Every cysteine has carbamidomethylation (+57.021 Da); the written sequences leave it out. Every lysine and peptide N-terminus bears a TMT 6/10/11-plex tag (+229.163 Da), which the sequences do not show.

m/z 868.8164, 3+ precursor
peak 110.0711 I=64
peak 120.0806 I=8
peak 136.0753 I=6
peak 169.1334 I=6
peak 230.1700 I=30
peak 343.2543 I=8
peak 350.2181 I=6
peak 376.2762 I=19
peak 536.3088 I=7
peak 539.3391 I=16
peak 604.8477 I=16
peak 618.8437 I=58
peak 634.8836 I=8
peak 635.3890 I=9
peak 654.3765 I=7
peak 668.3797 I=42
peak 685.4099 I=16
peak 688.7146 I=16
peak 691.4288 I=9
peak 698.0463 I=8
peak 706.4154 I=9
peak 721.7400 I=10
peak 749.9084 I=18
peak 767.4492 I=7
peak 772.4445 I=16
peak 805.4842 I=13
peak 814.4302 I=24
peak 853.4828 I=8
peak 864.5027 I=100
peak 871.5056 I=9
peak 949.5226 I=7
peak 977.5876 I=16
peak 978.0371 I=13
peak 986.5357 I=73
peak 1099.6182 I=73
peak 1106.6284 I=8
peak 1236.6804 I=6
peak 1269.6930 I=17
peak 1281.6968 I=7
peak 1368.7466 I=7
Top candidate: LGLGDSVDLHVYEIPVEYK (prob. 99%)
Modifications: only the fixed ones | Molecular formula: C115[13C]8H192N24[15N]2O35 | Monoisotopic mass: 2603.4253 Da | Share of listed intensity explained: 79% | Bond coverage: 15 of 18 | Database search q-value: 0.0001 | Taxon: Felis catus | Observed mass: 2603.427 Da | Order not fixed by the main ion series: G2-D5
Peak labels: 376.2762 is y1 | 539.3391 is y2 | 668.3797 is y3 | 767.4492 is y4 | 864.5027 is y5 | 977.5876 is y6 | 1106.6284 is y7 | 1269.6930 is y8 | 343.2543 is b1 | 685.4099 is b5 | 772.4445 is b6 | 871.5056 is b7 | 986.5357 is b8 | 1099.6182 is b9 | 1236.6804 is b10 | 618.8437 is b10^2 | 749.9084 is b12^2 | 814.4302 is b13^2 | 350.2181 is LHV internal | 110.0711 is immonium H | 136.0753 is immonium Y | 230.1700 is cleaved tag

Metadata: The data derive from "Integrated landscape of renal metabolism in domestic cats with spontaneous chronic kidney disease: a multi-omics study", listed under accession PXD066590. Material from Felis catus was analysed. Protein digestion was performed with trypsin. The mass spectrometer used for acquisition was Orbitrap Fusion Lumos.